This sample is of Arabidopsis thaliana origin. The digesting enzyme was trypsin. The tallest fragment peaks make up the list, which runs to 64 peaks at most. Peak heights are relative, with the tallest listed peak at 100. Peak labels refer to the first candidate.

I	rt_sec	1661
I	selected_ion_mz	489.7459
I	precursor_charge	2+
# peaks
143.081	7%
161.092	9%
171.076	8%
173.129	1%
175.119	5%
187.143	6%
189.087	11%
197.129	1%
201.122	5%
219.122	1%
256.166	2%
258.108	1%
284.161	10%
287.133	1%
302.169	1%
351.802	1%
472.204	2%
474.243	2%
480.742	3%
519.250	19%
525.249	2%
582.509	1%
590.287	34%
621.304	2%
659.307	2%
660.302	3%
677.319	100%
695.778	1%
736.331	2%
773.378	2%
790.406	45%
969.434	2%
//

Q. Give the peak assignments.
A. {"175.119": "y1+ +R", "519.250": "y4+ +SQE", "590.287": "y5+ +A", "677.319": "y6+ +S", "790.406": "y7+ +L", "189.087": "b2+ +ST", "302.169": "b3+ +L", "287.133": "y2-NH3+", "659.307": "y6-H2O+", "773.378": "y7-NH3+", "171.076": "b2-H2O+", "284.161": "b3-H2O+", "161.092": "a2+", "480.742": "p-H2O++", "173.129": "int LS-CO", "201.122": "int LS", "258.108": "int QE"}

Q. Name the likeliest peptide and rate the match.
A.
- STLSASQER (prob. 99%)

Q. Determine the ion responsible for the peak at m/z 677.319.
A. At m/z 677.319 the ion is y6+, which denotes the last 6 residues (SASQER), charge 1+.

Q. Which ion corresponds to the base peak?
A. Peak at m/z 677.319, assigned y6+: the last 6 residues (SASQER), charge 1+.

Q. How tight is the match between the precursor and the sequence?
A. The m/z should be 489.7462 in theory, so the error is -0.6 ppm.